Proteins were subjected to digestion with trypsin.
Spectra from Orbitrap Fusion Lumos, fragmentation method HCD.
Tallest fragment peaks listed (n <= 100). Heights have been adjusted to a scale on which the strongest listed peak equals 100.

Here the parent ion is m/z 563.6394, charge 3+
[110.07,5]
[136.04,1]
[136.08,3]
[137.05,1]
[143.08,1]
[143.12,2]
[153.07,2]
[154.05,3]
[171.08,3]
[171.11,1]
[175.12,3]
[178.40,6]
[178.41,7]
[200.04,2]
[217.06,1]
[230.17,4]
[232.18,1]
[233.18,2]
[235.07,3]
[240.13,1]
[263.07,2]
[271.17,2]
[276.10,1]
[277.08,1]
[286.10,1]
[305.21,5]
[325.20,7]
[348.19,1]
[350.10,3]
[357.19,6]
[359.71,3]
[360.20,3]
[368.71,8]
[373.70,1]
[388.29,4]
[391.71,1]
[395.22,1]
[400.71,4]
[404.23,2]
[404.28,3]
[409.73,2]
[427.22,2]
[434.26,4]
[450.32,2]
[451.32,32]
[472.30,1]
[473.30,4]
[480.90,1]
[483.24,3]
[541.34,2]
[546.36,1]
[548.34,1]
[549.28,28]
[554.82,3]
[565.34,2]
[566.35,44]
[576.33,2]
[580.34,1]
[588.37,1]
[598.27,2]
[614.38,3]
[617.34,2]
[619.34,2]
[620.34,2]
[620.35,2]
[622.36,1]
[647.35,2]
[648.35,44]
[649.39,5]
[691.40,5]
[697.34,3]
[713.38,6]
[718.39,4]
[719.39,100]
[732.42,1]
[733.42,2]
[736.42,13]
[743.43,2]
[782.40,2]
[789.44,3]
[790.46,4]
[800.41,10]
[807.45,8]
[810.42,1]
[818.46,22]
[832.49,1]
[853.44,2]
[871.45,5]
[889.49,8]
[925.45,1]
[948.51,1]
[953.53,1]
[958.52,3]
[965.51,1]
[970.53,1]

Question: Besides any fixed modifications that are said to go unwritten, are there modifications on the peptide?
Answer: Yes. Reportable: a TMTpro tag on the N-terminus, oxidation on M8 and a TMTpro tag on K10.

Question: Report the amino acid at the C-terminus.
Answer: Lysine [K].

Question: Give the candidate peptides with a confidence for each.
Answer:
1. [TMTpro]-EDVAVASM[Oxidation]DK[TMTpro]: near certain, 99%

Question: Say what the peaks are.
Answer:
int(VA-28) 143.12
int(VA) 171.11
int(SM[Oxidation]-18) 217.06
int(SM[Oxidation]) 235.07
int(M[Oxidation]D) 263.07
intact tag 305.21
y(3)-64(2+) 325.20
y(3)-18(2+) 348.19
int(SM[Oxidation]D) 350.10
y(3)(2+) 357.19
y(4)-64(2+) 368.71
y(4)-18(2+) 391.71
y(4)(2+) 400.71
y(5)-18(2+) 427.22
b(1) 434.26
y(1) 451.32
y(2)-18 548.34
b(2) 549.28
y(2) 566.35
a(3) 620.35
b(3) 648.35
y(3)-64 649.39
a(4) 691.40
y(3) 713.38
b(4) 719.39
y(4)-64 736.42
y(4)-18 782.40
a(5) 790.46
y(4) 800.41
y(5)-64 807.45
b(5) 818.46
y(5)-18 853.44
y(5) 871.45
b(6) 889.49
b(7)-18 958.52
y(6) 970.53

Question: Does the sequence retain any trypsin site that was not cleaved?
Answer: No.

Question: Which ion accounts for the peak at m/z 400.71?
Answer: m/z 400.71 is labelled y(4)(2+), which refers to the last 4 residues (SMDK), charge 2+.

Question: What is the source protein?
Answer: DNA annealing helicase and endonuclease ZRANB3 (ZRANB3, Q5FWF4), residues 837 to 846.